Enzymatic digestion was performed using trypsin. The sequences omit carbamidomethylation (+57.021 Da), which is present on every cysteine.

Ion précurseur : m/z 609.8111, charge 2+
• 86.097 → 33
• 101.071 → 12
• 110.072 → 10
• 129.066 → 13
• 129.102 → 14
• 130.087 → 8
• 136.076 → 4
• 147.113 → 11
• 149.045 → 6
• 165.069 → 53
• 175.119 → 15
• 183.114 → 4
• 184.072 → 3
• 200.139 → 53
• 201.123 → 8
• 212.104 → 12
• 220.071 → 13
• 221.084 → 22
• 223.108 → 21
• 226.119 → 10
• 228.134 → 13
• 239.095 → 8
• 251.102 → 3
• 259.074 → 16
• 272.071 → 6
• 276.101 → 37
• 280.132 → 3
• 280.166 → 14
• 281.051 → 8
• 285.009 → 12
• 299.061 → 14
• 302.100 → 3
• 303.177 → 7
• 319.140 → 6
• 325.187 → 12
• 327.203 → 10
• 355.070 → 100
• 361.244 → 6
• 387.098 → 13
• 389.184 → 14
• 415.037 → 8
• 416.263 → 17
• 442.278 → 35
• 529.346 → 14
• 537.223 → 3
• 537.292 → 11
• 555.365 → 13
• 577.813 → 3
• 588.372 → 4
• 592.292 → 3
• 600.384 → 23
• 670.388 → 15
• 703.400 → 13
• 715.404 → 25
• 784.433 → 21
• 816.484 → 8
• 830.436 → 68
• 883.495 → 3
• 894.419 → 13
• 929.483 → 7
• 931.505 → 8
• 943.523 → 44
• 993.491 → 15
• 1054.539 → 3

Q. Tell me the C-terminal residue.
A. Arginine, i.e. R.

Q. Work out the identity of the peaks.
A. 175.119: y1, 303.177: y2, 416.263: y3, 529.346: y4, 600.384: y5, 715.404: y6, 830.436: y7, 943.523: y8, 276.101: b2, 389.184: b3, 1054.539: y9-NH3, 212.104: b2-CH4SO, 259.074: b2-NH3, 325.187: b3-CH4SO, 577.813: prec-CH4SO++, 302.100: DDA internal, 86.097: imm(L/I), 101.071: imm(Q)

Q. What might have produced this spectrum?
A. M[+15.9949]QIDDALLQR (prob. 0.99)
Likely co-fragmented peptide: ECDLDLNTIK/2 at m/z 610.80, with 147.113: y1, 361.244: y3, 588.372: y5, 703.400: y6, 816.484: y7, 931.505: y8